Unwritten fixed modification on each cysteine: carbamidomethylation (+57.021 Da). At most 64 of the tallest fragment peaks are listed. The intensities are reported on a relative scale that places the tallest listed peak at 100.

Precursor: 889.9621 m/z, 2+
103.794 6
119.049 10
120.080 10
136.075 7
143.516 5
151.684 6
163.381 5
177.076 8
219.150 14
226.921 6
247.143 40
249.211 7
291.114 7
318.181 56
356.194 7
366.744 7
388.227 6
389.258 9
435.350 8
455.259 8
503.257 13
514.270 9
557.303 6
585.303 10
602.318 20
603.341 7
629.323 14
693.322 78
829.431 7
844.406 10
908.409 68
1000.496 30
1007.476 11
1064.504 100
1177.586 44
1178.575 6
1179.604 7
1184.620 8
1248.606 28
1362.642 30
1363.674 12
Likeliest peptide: VFAVNAIGVSQPSM[Oxidation]NTK - 99%
Formula: C77H127N21O25S
Cleavages seen: 9 of 16
Measured neutral mass: 1777.910 Da
Order taken from the database: V1-F2, S10-Q11, P12-K17
Identified fragments: 120.080 -> imm(F), 219.150 -> a2, 247.143 -> b2, 318.181 -> b3, 356.194 -> AVNA internal, 514.270 -> b5-NH3, 585.303 -> b6-NH3, 602.318 -> b6, 629.323 -> y6-CH4SO, 693.322 -> y6, 844.406 -> y8-CH4SO, 908.409 -> y8, 1000.496 -> y10-CH4SO, 1007.476 -> y9, 1064.504 -> y10, 1177.586 -> y11, 1184.620 -> y12-CH4SO, 1248.606 -> y12, 1362.642 -> y13

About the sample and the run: The sample was sourced from Homo sapiens. Conditions of this sample: strain: HCC1937; material: cells; extract: HLA class I bound peptides (immunoprecipitation); method: Q Exactive. MS2 fragmentation method: HCD.